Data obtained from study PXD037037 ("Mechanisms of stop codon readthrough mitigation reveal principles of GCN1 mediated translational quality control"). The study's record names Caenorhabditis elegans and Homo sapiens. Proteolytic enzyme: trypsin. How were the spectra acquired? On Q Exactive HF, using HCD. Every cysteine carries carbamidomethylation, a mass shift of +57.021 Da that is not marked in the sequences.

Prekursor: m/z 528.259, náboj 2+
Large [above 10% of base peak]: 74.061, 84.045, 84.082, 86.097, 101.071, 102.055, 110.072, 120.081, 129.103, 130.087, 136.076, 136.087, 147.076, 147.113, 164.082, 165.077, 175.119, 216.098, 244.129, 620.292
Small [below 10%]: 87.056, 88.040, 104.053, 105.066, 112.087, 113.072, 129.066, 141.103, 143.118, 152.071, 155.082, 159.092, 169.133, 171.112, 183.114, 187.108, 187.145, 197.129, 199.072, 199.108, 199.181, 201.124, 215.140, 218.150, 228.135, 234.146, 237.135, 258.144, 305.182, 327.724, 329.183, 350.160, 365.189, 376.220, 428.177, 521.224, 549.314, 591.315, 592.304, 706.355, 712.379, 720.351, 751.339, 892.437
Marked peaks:
147.113  y1 +K
218.150  y2 +A
305.182  y3 +S
592.304  y6 +GVM
706.355  y8 +GG
892.437  y9 +W
164.082  b1 +[Delta:H(2)C(2)]-H
350.160  b2 +W
521.224  b5 +GGG
620.292  b6 +V
751.339  b7 +M
129.103  y1-H2O
130.087  y1-NH3
201.124  y2-NH3
136.087  a1
84.082  immonium K-NH3
104.053  immonium M
110.072  immonium H
159.092  immonium W
Match: [Delta:H(2)C(2)]-HWGGGVMSAK
Confidence in the match: 90%
Calculated monoisotopic mass: 1054.5018 Da
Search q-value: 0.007
Protein match: Large ribosomal subunit protein eL8 (rpl-7A, Q966C6)
Location: 237-246
Species: Caenorhabditis elegans
Residues whose order the peaks leave open: none